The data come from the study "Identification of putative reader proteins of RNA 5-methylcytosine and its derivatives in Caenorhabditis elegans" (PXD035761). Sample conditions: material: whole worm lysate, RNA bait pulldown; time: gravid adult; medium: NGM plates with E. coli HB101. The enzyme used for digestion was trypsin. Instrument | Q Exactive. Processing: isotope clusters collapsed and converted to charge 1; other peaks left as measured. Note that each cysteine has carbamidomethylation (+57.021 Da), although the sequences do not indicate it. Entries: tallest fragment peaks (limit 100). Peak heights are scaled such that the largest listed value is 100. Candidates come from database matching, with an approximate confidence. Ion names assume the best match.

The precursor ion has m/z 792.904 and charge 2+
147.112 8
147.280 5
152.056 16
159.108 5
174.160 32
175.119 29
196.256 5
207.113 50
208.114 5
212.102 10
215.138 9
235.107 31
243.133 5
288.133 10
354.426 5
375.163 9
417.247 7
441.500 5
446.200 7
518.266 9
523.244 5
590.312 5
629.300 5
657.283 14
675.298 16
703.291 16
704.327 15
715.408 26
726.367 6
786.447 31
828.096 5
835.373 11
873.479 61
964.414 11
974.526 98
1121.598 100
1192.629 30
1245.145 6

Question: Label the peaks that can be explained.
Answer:
- y1, 175.119
- y3, 417.247
- y6, 715.408
- y7, 786.447
- y8, 873.479
- y9, 974.526
- y10, 1121.598
- y11, 1192.629
- b2, 235.107
- b4-H2O, 375.163
- b5-H2O, 446.200
- a2, 207.113
- internal IE-CO, 215.138
- internal IE, 243.133

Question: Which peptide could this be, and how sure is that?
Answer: SFGTAFTSAAQVIER
Confidence in the match: 99%

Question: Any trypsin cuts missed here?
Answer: Missed sites: 0.

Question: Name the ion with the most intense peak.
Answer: The ion y10 accounts for m/z 1121.598: the last 10 residues (FTSAAQVIER), charge 1+.

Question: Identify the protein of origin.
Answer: Dynein light intermediate chain (dli-1, G5ED34), residues 289 to 303.